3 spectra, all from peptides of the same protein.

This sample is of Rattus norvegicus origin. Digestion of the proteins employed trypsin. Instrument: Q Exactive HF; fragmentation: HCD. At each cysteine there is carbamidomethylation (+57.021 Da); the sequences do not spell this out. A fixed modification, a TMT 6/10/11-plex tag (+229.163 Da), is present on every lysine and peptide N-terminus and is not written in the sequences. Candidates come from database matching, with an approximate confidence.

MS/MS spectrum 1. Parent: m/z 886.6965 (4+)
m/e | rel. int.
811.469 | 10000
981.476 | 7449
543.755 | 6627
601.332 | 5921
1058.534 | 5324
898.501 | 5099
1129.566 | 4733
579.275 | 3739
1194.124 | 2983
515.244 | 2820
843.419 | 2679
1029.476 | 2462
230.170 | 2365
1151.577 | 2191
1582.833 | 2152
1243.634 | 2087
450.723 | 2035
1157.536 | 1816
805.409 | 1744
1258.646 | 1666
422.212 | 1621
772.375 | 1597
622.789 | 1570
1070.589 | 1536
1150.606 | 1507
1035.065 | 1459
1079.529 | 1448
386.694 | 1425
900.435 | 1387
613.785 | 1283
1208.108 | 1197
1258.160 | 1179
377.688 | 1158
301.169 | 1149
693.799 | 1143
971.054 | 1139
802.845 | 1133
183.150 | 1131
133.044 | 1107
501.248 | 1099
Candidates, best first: {"HSSSSGAGEGASCAEKPVGSLACSPLPETVR": 0.99}
Peak assignments:
133.044 → immonium C(cam)
230.170 → intact tag
301.169 → y5^2+
377.688 → b6-H2O^2+
386.694 → b6^2+
422.212 → b7^2+
450.723 → b8^2+
515.244 → b9^2+
543.755 → b10^2+
579.275 → b11^2+
601.332 → y5
613.785 → b12-H2O^2+
622.789 → b12^2+
693.799 → b13-H2O^2+
772.375 → b6
802.845 → b15^2+
811.469 → y7
843.419 → b7
898.501 → y8
900.435 → b8
981.476 → b16^2+
1029.476 → b9
1035.065 → y17^2+
1058.534 → y9
1070.589 → y18^2+
1079.529 → b18^2+
1129.566 → y10
1150.606 → y19^2+
1151.577 → b20^2+
1157.536 → b11
1194.124 → y20^2+
1208.108 → b21^2+
1243.634 → b22^2+
1258.160 → y22^2+
1582.833 → y15

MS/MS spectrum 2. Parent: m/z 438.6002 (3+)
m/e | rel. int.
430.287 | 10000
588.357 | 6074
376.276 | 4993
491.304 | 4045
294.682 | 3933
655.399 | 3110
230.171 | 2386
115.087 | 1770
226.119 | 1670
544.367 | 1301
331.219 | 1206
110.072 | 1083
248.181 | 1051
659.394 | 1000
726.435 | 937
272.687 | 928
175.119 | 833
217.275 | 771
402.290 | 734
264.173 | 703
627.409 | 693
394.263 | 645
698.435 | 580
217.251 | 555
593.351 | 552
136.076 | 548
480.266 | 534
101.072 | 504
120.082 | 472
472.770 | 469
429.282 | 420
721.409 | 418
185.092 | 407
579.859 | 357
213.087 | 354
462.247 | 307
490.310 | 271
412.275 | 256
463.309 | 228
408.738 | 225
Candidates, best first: {"TVPQAPDK": 0.99}
Peak assignments:
101.072 → immonium Q
185.092 → PD-CO internal
213.087 → PD internal
226.119 → PQ internal
230.171 → intact tag
294.682 → y3^2+
331.219 → b1
376.276 → y1
402.290 → a2
412.275 → b2-H2O
430.287 → b2
491.304 → y2
588.357 → y3
627.409 → a4
655.399 → b4
659.394 → y4
726.435 → b5

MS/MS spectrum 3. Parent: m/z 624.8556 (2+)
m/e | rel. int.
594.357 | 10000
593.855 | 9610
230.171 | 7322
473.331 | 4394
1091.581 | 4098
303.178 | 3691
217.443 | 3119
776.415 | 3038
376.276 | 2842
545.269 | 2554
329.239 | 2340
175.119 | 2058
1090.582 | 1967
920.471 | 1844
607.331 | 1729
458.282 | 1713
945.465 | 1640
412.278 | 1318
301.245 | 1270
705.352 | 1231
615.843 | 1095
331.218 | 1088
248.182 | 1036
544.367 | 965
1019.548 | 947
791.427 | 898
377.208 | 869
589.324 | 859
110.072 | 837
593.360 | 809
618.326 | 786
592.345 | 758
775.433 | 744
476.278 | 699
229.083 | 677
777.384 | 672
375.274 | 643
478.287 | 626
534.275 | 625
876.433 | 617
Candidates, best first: {"VECSAPK": 0.99}
Peak assignments:
230.171 → intact tag
301.245 → a1
329.239 → b1
376.276 → y1
458.282 → b2
473.331 → y2
544.367 → y3
705.352 → b4
791.427 → y5
920.471 → y6

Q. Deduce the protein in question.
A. G protein-regulated inducer of neurite outgrowth 1 (Gprin1, A0A8I6AJM0).

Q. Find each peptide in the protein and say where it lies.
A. HSSSSGAGEGASCAEKPVGSLACSPLPETVR (29-59), VECSAPK (148-154), TVPQAPDK (618-625).

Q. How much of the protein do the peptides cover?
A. 46 out of 914 residues (5%).